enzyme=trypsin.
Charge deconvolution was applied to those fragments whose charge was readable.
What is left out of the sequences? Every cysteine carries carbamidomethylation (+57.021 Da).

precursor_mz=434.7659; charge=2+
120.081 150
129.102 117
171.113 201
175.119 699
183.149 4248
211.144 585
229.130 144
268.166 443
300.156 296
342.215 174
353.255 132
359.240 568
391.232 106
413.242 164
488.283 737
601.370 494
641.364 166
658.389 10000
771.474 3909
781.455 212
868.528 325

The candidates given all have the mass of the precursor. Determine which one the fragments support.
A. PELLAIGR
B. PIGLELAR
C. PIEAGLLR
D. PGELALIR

The answer is PIGLELAR, option B.

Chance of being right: 0.99
Assigned peaks:
175.119,y1
359.240,y3
488.283,y4
601.370,y5
658.389,y6
771.474,y7
211.144,b2
268.166,b3
229.130,y2-NH3
342.215,y3-NH3
641.364,y6-NH3
183.149,a2
868.528,precursor
171.113,int. IG
300.156,int. GLE
413.242,int. IGLE